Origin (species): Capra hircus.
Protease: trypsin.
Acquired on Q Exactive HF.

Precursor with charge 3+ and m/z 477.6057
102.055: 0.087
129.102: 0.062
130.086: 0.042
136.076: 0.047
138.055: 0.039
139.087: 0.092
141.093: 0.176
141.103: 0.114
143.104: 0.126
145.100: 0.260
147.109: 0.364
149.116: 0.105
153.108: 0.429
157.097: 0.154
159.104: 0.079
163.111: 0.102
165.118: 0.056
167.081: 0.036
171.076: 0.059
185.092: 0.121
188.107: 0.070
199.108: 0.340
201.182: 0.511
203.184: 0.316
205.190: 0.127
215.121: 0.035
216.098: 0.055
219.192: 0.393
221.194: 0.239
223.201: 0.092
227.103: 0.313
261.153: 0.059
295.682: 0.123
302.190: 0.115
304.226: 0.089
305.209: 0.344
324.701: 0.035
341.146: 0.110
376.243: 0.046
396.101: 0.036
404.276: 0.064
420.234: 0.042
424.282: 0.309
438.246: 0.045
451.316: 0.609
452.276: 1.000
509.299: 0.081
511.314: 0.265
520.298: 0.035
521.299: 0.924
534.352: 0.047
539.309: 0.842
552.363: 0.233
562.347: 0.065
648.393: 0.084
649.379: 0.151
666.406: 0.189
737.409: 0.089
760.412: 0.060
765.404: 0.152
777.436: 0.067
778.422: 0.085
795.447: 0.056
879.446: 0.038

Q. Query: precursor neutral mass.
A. It is 1429.795 Da, since (m/z − 1.00728) × 3 gives that value.

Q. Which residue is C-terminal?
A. K = lysine.

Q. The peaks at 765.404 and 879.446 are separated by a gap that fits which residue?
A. The residue matching the gap of 114.042 is asparagine (N), residue mass 114.043.

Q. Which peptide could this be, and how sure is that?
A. (+304.21)-FSPENTK(+304.21) (near certain, 99%)

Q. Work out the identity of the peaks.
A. 451.316 [y1], 552.363 [y2], 666.406 [y3], 795.447 [y4], 452.276 [b1], 539.309 [b2], 765.404 [b4], 879.446 [b5], 534.352 [y2-H2O], 648.393 [y3-H2O], 649.379 [y3-NH3], 324.701 [y3-H2O^2+], 777.436 [y4-H2O], 778.422 [y4-NH3], 521.299 [b2-H2O], 424.282 [a1], 511.314 [a2], 737.409 [a4], 157.097 [int(SP-CO)], 167.081 [int(SP-H2O)], 185.092 [int(SP)], 199.108 [int(PE-CO)], 216.098 [int(NT)], 227.103 [int(PE)], 341.146 [int(PEN)], 102.055 [imm(E)], 305.209 [tag ion]

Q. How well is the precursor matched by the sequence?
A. The deviation from the calculated m/z of 477.6082 is -5.2 ppm.